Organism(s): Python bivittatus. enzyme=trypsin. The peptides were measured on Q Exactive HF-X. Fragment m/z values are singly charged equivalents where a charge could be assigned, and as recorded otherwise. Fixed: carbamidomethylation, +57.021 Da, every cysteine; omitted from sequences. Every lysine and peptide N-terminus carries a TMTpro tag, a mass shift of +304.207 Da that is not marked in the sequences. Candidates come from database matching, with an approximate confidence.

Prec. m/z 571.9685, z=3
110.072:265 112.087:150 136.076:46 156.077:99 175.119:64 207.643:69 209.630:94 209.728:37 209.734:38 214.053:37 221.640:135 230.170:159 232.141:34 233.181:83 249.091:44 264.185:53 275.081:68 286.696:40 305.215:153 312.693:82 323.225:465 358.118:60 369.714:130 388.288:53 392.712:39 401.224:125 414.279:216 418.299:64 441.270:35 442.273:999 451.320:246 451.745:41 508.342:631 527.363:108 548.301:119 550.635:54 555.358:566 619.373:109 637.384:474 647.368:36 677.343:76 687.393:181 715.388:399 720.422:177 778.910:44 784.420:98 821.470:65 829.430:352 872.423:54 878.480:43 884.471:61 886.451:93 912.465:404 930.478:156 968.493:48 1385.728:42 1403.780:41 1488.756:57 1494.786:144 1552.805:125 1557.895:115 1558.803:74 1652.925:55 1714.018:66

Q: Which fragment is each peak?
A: 442.273 b1 | 508.342 y2 | 555.358 b2 | 637.384 y3 | 912.465 b5-H2O | 715.388 b3 | 829.430 b4 | 110.072 immonium H | 451.320 y1 | 414.279 a1 | 687.393 a3 | 720.422 y4-CH4SO | 930.478 b5 | 305.215 whole tag | 221.640 b1^2 | 619.373 y3-H2O | 527.363 a2 | 784.420 y4 | 275.081 CN internal | 821.470 y5-CH4SO | 550.635 precursor-CH4SO^3 | 249.091 TM[Oxidation] internal | 392.712 y4^2

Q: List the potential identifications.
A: HICNTM[Oxidation]EGK (0.99)

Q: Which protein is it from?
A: Fibulin-2 (FBLN2, A0A9F5N5M3), residues 700 to 708.

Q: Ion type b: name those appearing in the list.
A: b1, b2, b3, b4 and b5.

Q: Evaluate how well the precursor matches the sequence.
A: By calculation the m/z is 571.9684, which means an error of +0.1 ppm.

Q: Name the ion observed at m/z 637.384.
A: Assignment for m/z 637.384: y3, i.e. the last 3 residues (EGK), charge 1+.